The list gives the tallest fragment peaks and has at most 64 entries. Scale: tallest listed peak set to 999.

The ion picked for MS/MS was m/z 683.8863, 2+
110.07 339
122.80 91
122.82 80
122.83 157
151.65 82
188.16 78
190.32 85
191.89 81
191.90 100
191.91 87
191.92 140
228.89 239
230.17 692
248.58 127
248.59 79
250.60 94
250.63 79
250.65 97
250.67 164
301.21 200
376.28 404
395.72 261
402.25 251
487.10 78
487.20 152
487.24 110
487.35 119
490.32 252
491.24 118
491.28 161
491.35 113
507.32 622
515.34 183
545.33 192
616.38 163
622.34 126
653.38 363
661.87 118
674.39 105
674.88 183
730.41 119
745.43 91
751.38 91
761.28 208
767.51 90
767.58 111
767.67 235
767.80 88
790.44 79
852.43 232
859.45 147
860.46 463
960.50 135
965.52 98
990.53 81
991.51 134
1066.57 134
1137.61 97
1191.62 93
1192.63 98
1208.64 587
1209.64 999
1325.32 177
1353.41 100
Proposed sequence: [TMT6plex]-ATLTQ[Deamidated]DMK[TMT6plex]
Confidence in the match: high, 99%
Mass error: +0.1 ppm; Bonds covered: 7 of 7; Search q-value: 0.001; Precursor neutral mass: 1365.758 Da
Interpreted peaks: whole tag at 230.17, b1 at 301.21, y1 at 376.28, b2 at 402.25, a3 at 487.35, y2 at 507.32, b3 at 515.34, y3 at 622.34, prec-H2O++ at 674.88, b5 at 745.43, y4 at 751.38, y5 at 852.43, b6 at 860.46, y6 at 965.52, y7 at 1066.57

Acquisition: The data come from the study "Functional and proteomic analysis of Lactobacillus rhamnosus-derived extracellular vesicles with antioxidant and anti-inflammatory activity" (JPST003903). The specimen is from Lacticaseibacillus rhamnosus. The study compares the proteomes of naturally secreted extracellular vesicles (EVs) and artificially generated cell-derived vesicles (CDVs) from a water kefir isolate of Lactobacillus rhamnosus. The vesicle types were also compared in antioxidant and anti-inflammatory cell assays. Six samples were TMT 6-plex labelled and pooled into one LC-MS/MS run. The sample: strain: BS-Pro-8 (KCTC 15876BP); material: bacterial vesicles (extracellular vesicles and cell-derived vesicles, pooled); method: TMT 6-plex, nano-LC C18, Orbitrap Exploris 480; tmt channels: extracellular vesicles and cell-derived vesicles. Protease for the digest: trypsin. Fragmentation technique: HCD.